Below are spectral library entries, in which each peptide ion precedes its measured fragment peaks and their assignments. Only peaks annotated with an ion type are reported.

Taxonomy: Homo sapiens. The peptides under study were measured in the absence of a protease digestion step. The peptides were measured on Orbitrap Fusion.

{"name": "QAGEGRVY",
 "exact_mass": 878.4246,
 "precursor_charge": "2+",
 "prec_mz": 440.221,
 "productMz": [101.070,102.055,112.087,129.066,136.076,159.076,172.108,182.081,182.093,187.072,214.130,244.093,281.150,291.143,300.149,349.682,368.157,400.194,431.215,437.249,494.273,582.264,605.306,623.317,662.328,680.337,751.376],
 "y": [42,77,22,33,91,78,132,87,135,117,46,33,52,49,48,101,20,161,192,18,820,99,159,135,127,1000,233],
 "annotation": ["a1","imm E","imm R-17","internal AG","imm Y","internal GE-28","a2","y1","b2-18","internal GE","internal GR","internal GEG","y2","b6-18^2","b6^2","b7^2","b4-18","internal GEGR","precursor-18^2","y3","y4","b6-17","y5-18","y5","y6-18","y6","y7"]}
Confidence: very strong

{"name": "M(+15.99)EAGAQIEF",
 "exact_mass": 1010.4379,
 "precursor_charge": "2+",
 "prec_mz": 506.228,
 "productMz": [101.071,102.055,120.081,166.086,257.124,277.085,277.118,348.122,405.143,476.181,540.241,604.241],
 "y": [76,494,1000,945,106,386,726,444,171,708,133,691],
 "annotation": ["imm Q","imm E","imm F","y1","internal GAQ","b2","y2-18","b3","b4","b5","b6-64","b6"]}
Confidence: very strong